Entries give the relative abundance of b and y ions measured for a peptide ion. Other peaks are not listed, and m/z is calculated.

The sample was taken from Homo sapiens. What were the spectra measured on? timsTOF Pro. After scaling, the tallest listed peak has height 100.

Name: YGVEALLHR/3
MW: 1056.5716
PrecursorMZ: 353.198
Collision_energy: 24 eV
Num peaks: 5
312.178 72 y2+
425.262 100 y3+
538.346 47 y4+
609.383 66 y5+
738.426 26 y6+

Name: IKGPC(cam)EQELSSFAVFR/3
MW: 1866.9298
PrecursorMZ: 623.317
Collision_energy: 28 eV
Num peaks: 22
320.184 30 y5++
322.187 35 y2+
407.200 19 b7++
421.256 47 y3+
471.721 31 b8++
492.293 90 y4+
528.263 28 b9++
528.280 12 y9++
556.291 22 b5+
571.779 10 b10++
639.361 30 y5+
685.334 16 b6+
726.393 32 y6+
813.392 25 b7+
813.425 100 y7+
877.930 20 y15++
926.509 11 y8+
942.435 19 b8+
1055.519 9 b9+
1055.552 42 y9+
1229.583 12 b11+
1376.651 7 b12+

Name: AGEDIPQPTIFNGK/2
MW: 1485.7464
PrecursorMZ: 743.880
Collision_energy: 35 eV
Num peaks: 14
258.108 54 b3+
318.177 65 y3+
373.135 71 b4+
465.246 43 y4+
486.219 100 b5+
583.272 61 b6+
679.377 31 y6+
711.331 52 b7+
776.430 33 y7+
904.489 28 y8+
1001.541 87 y9+
1114.625 46 y10+
1229.652 57 y11+
1283.627 39 b12+

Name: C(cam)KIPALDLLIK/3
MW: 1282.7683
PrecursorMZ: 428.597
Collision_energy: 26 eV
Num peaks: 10
260.197 100 y2+
342.199 90 b6++
373.281 78 y3+
402.217 42 b3+
486.365 80 y4+
499.270 34 b4+
570.307 86 b5+
601.392 35 y5+
785.513 44 y7+
798.418 35 b7+

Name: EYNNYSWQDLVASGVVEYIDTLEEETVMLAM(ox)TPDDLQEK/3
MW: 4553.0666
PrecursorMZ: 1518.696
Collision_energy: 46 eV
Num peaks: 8
521.199 53 b4+
844.405 80 y7+
945.452 100 y8+
1162.530 37 y20++
1276.609 47 y11+
1412.612 35 b11+
1506.718 51 y13+
1570.681 40 b13+

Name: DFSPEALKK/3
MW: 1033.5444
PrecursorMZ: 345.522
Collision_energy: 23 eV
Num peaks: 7
275.208 94 y2+
386.732 90 y7++
388.292 57 y3+
459.329 100 y4+
588.372 29 y5+
685.424 43 y6+
772.456 37 y7+